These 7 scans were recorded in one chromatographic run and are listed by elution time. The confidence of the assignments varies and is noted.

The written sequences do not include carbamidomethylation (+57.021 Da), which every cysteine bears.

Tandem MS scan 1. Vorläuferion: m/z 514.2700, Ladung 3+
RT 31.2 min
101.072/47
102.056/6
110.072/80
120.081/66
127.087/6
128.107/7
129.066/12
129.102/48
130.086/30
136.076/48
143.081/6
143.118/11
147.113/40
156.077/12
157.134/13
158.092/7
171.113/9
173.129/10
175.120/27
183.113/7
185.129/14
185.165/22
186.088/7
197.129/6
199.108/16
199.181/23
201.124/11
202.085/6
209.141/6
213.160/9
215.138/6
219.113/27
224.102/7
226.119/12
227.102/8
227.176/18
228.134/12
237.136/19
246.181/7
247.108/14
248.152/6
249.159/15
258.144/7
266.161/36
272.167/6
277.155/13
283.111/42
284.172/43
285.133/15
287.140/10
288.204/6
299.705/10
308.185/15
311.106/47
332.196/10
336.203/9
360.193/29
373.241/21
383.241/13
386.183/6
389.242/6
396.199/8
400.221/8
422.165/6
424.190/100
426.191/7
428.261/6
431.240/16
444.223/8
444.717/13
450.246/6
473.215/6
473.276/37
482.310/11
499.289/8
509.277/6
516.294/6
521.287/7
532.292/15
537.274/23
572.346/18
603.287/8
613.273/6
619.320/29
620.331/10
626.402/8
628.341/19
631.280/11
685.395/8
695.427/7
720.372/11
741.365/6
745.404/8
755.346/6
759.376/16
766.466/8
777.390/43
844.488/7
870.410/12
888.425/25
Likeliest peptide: M[Oxidation]YLLVQGTSTFHK
Assignment confidence: very likely
Could also be: nothing close
Matched intensity: 65% | Source protein: Arrestin domain-containing protein 5 (ARRDC5, A6NEK1)
Peak labels:
- immonium Q, 101.072
- immonium H, 110.072
- immonium F, 120.081
- y1-H2O, 129.102
- y1-NH3, 130.086
- immonium Y, 136.076
- y1, 147.113
- int QG-CO, 158.092
- int LV-CO, 185.165
- int QG, 186.088
- int LL-CO, 199.181
- int LV, 213.160
- int LL, 227.176
- int VQ, 228.134
- b2-CH4SO, 247.108
- int YL-CO, 249.159
- y2-H2O, 266.161
- int YL, 277.155
- a2, 283.111
- y2, 284.172
- int FH, 285.133
- b2, 311.106
- b3-CH4SO, 360.193
- int TFH, 386.183
- a3, 396.199
- b3, 424.190
- y3, 431.240
- y8-H2O 2+, 444.223
- y8-NH3 2+, 444.717
- int STFH, 473.215
- b4-CH4SO, 473.276
- a4, 509.277
- y4, 532.292
- b4, 537.274
- b5-CH4SO, 572.346
- y5, 619.320
- y6, 720.372
- y7-H2O, 759.376
- y7, 777.390
- y8-NH3, 888.425

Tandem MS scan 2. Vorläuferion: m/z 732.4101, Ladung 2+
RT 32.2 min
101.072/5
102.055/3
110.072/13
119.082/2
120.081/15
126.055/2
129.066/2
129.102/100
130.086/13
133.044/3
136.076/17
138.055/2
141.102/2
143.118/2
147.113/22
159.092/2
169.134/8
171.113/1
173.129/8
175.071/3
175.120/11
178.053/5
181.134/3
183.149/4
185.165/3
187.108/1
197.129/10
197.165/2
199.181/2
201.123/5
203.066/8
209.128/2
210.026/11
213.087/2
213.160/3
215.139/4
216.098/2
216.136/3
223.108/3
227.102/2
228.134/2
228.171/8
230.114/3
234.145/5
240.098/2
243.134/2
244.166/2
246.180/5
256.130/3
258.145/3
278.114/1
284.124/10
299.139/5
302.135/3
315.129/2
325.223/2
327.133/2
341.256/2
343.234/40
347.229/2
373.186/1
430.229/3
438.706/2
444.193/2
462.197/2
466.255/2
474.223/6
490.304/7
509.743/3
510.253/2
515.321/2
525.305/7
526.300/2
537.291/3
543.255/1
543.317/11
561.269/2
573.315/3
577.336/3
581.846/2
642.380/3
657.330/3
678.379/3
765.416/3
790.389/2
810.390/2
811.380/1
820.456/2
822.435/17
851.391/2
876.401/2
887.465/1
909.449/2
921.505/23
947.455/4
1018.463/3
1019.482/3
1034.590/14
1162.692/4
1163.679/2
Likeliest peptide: DSVKIVGSTSFPVK
Assignment confidence: near certain
Could also be: nothing close
Matched intensity: 58% | Source protein: Zona pellucida-binding protein 1 (ZPBP, Q9BS86)
Peak labels:
- immonium F, 120.081
- y1-H2O, 129.102
- y1-NH3, 130.086
- y1, 147.113
- a2, 175.071
- b2, 203.066
- y2-H2O, 228.171
- y2, 246.180
- b3-H2O, 284.124
- b3, 302.135
- y3-H2O, 325.223
- int VKI, 341.256
- y3, 343.234
- b4, 430.229
- y4, 490.304
- a5, 515.321
- b5-H2O, 525.305
- b5, 543.317
- y5, 577.336
- y11 2+, 581.846
- b6, 642.380
- y6, 678.379
- y7, 765.416
- y8, 822.435
- y9, 921.505
- y10, 1034.590
- y11, 1162.692

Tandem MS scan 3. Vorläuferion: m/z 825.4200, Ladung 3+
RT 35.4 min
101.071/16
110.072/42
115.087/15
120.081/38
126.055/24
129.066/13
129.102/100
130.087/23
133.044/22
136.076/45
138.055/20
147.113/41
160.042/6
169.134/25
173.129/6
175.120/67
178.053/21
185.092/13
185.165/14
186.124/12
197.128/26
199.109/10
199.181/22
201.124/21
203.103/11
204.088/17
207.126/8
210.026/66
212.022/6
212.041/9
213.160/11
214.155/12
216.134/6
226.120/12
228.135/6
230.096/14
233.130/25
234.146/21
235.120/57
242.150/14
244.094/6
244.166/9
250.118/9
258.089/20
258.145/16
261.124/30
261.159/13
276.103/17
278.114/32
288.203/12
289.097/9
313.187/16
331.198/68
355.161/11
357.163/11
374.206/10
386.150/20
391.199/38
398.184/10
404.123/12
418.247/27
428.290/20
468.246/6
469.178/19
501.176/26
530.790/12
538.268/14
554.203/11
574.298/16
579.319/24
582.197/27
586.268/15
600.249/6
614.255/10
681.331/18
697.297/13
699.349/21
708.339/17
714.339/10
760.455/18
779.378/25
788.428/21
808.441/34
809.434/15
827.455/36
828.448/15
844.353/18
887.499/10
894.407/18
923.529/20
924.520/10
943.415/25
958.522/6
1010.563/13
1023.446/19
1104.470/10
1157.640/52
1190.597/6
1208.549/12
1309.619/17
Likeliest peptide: VPCQDLTEPYIPHYTSLKPSK selected as M+1
Assignment confidence: very likely
Could also be: nothing close
Matched intensity: 37% | Source protein: Ciliary microtubule inner protein 2A (CIMIP2A, Q6J272)
Peak labels:
- immonium Q, 101.071
- immonium H, 110.072
- y1-H2O, 129.102
- y1-NH3, 130.087
- immonium C(cam), 133.044
- immonium Y, 136.076
- y1, 147.113
- a2, 169.134
- b2, 197.128
- y2-H2O, 216.134
- y2, 234.146
- y3-H2O, 313.187
- y3, 331.198
- b3, 357.163
- int PYI, 374.206
- int PCQ, 386.150
- int PHY, 398.184
- int CQD, 404.123
- int PCQD, 501.176
- y9 2+, 530.790
- y10 2+, 579.319
- b5, 600.249
- int PHYTSL, 699.349
- y7, 760.455
- y8, 923.529
- b8, 943.415
- b9-NH3, 1023.446
- y10, 1157.640

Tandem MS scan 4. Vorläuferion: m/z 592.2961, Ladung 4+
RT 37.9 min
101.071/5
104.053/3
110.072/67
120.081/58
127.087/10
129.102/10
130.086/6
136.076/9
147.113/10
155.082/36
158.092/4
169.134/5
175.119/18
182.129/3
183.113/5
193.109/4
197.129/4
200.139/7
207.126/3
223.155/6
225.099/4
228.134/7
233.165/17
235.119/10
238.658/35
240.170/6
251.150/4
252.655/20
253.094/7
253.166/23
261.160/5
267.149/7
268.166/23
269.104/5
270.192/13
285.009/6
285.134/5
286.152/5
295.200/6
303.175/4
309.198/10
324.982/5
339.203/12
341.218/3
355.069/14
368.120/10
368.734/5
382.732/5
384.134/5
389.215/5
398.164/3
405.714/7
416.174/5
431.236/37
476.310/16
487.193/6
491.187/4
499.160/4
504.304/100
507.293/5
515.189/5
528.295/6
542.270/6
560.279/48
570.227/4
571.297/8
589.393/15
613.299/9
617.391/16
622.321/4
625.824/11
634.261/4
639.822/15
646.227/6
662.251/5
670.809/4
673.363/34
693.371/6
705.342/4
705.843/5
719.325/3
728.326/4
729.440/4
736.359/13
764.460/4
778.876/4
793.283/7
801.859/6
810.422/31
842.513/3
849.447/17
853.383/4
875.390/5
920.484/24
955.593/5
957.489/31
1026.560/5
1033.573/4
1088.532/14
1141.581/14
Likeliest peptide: IRPHIFFDDHMFHIEGAQR
Assignment confidence: near certain
Could also be: nothing close
Matched intensity: 67% | Source protein: Cytosolic 5'-nucleotidase 1B (NT5C1B, Q96P26)
Peak labels:
- immonium Q, 101.071
- immonium M, 104.053
- immonium H, 110.072
- immonium F, 120.081
- b2-NH3 2+, 127.087
- y1-NH3, 158.092
- y1, 175.119
- int PH-CO, 207.126
- int HI-CO, 223.155
- int DH-CO, 225.099
- int IF-CO, 233.165
- int PH, 235.119
- int HI, 251.150
- b4 2+, 252.655
- int DH, 253.094
- b2-NH3, 253.166
- int IF, 261.160
- b2, 270.192
- int FH, 285.134
- y2-NH3, 286.152
- y2, 303.175
- b5 2+, 309.198
- int DDH, 368.120
- b6 2+, 382.732
- int DHM, 384.134
- y7 2+, 405.714
- int HMF, 416.174
- y4, 431.236
- a4, 476.310
- int DDHM, 499.160
- b4, 504.304
- int FDDH, 515.189
- y5-H2O, 542.270
- y5, 560.279
- b9 2+, 571.297
- a5, 589.393
- y10 2+, 613.299
- b5, 617.391
- b10 2+, 639.822
- y11 2+, 670.809
- y6, 673.363
- b11 2+, 705.342
- b11 2+ iso1, 705.843
- y12-H2O 2+, 719.325
- y12 2+, 728.326
- b6, 764.460
- b12 2+, 778.876
- y13 2+, 801.859
- y7, 810.422
- y14 2+, 875.390
- y8, 957.489
- b8, 1026.560
- y9, 1088.532
- b9, 1141.581

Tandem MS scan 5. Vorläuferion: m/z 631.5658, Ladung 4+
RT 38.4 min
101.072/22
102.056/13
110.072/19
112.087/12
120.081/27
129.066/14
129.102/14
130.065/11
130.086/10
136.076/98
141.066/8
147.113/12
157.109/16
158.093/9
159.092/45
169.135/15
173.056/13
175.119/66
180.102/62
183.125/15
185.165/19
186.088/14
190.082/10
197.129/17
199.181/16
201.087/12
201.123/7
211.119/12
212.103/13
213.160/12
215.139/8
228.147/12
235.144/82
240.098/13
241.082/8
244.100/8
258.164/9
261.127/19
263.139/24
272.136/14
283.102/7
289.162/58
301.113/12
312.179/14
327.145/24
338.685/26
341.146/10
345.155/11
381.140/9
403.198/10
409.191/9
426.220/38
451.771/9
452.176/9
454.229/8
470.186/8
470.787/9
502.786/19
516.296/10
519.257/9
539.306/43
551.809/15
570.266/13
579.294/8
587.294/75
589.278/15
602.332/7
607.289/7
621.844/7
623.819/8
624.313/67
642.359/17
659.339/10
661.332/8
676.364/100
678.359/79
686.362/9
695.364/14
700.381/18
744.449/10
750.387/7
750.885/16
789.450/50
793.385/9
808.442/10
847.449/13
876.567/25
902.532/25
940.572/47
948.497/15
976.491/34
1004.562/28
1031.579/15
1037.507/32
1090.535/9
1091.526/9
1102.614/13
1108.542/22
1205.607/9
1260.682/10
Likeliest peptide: YVGTWVN[Deamidated]GQQEGTAELIHLNHR
Assignment confidence: likely
Could also be: YVGTWVNGQQ[Deamidated]EGTAELIHLNHR, long shot; YVGTWVNGQ[Deamidated]QEGTAELIHLNHR, long shot
Same sequence; the site is what is uncertain.
Source protein: Radial spoke head 1 homolog (RSPH1, Q8WYR4)
Peak labels (first sequence):
- immonium Q, 101.072
- immonium E, 102.056
- immonium H, 110.072
- immonium R-NH3, 112.087
- immonium Y, 136.076
- y1-H2O, 157.109
- y1-NH3, 158.093
- immonium W, 159.092
- y1, 175.119
- a2, 235.144
- b2, 263.139
- int N[Deamidated]GQ, 301.113
- y2, 312.179
- int GTW-H2O, 327.145
- y5 2+, 338.685
- int GTW, 345.155
- b4-H2O, 403.198
- y3-NH3, 409.191
- y3, 426.220
- y7 2+, 451.771
- y8 2+, 516.296
- y4, 539.306
- y9 2+, 551.809
- a5, 579.294
- b5-H2O, 589.278
- y10 2+, 602.332
- b5, 607.289
- y11-H2O 2+, 621.844
- y5-NH3, 659.339
- y5, 676.364
- y12-H2O 2+, 686.362
- y12 2+, 695.364
- y13-H2O 2+, 750.387
- y13-NH3 2+, 750.885
- y6, 789.450
- y7, 902.532
- y8, 1031.579
- y9, 1102.614
- y11, 1260.682

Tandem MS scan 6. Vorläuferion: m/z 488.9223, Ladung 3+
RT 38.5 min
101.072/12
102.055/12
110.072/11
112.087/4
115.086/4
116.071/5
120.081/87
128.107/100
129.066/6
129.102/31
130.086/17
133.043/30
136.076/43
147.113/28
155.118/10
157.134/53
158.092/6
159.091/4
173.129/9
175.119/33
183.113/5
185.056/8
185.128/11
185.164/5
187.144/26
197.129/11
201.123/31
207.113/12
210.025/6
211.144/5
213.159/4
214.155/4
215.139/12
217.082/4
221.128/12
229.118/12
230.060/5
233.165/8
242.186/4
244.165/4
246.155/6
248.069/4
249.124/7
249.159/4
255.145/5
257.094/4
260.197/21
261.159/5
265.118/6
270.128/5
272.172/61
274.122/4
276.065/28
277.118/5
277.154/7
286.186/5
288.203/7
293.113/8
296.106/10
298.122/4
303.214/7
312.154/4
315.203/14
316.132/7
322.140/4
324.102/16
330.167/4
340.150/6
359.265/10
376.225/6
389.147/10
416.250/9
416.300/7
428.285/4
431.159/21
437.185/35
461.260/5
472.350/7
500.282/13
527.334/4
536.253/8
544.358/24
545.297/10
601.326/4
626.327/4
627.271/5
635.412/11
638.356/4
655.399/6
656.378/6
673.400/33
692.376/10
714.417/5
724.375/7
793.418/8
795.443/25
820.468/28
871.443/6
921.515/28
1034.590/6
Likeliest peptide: [Acetyl]-LCDLTFEQIRK
Assignment confidence: near certain
Could also be: nothing close
Matched intensity: 40% | Source protein: Glycerophosphodiester phosphodiesterase 1 (GDE1, Q9NZC3)
Peak labels:
- immonium Q, 101.072
- immonium E, 102.055
- immonium R-NH3, 112.087
- immonium F, 120.081
- a1, 128.107
- y1-H2O, 129.102
- y1-NH3, 130.086
- immonium C(cam), 133.043
- y1, 147.113
- y2-NH3, 286.186
- b2-H2O, 298.122
- y2, 303.214
- int DLT-H2O, 312.154
- b2, 316.132
- int DLT, 330.167
- int CDL, 389.147
- y3, 416.300
- b3, 431.159
- y7 2+, 461.260
- y4-NH3, 527.334
- y4, 544.358
- y5-NH3, 656.378
- y5, 673.400
- y6, 820.468
- y7, 921.515
- y8, 1034.590

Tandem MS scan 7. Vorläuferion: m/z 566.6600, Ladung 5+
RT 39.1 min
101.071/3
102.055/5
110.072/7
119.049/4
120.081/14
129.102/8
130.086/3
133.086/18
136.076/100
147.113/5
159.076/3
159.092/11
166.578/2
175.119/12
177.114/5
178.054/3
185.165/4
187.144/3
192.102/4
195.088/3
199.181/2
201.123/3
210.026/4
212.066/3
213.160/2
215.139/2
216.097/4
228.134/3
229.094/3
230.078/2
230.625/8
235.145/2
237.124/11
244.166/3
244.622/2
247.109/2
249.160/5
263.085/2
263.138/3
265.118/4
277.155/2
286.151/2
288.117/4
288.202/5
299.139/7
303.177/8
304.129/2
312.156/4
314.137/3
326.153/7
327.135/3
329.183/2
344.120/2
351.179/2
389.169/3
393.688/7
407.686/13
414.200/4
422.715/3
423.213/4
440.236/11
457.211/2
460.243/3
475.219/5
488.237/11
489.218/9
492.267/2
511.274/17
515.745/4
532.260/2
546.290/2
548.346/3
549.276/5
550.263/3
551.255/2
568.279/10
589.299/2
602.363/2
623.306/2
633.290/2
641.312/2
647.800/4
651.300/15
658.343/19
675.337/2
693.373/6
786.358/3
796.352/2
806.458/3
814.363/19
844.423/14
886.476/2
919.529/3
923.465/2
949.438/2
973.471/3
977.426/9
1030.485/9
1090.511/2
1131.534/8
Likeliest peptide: HGHGVYYYINNDTYTGEWFAHQR selected as M+1
Assignment confidence: very likely
Could also be: nothing close
Matched intensity: 72% | Source protein: Radial spoke head 1 homolog (RSPH1, Q8WYR4)
Peak labels:
- immonium Q, 101.071
- immonium E, 102.055
- immonium H, 110.072
- immonium F, 120.081
- immonium Y, 136.076
- int TG, 159.076
- immonium W, 159.092
- b3 2+, 166.578
- y1, 175.119
- b2, 195.088
- int IN, 228.134
- int NN, 229.094
- int ND, 230.078
- int VY-CO, 235.145
- int TY-CO, 237.124
- b5 2+, 244.622
- int TY-H2O, 247.109
- int YI-CO, 249.160
- int VY, 263.138
- int TY, 265.118
- int YI, 277.155
- y2-NH3, 286.151
- int TGE, 288.117
- int YY-CO, 299.139
- y2, 303.177
- b3-H2O, 314.137
- b6 2+, 326.153
- int YY, 327.135
- int NND, 344.120
- int GHGV, 351.179
- b4, 389.169
- b7 2+, 407.686
- y6-NH3 2+, 414.200
- y6 2+, 422.715
- y3-NH3, 423.213
- y3, 440.236
- a5, 460.243
- b5, 488.237
- b8 2+, 489.218
- y4, 511.274
- y8 2+, 515.745
- a6, 623.306
- b6-H2O, 633.290
- y5-NH3, 641.312
- y10 2+, 647.800
- b6, 651.300
- y5, 658.343
- b7-H2O, 796.352
- b7, 814.363
- y6, 844.423
- a8, 949.438
- y7, 973.471
- b8, 977.426
- y8, 1030.485
- b9, 1090.511
- y9, 1131.534

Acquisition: organism=Homo sapiens. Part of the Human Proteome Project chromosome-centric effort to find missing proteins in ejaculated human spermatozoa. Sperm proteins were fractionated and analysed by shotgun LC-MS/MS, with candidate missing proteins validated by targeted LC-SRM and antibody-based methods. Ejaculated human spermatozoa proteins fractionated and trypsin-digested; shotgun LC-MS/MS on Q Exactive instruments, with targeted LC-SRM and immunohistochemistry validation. Sample conditions: material: ejaculated spermatozoa. Proteolytic enzyme: trypsin. Ions fragmented via HCD.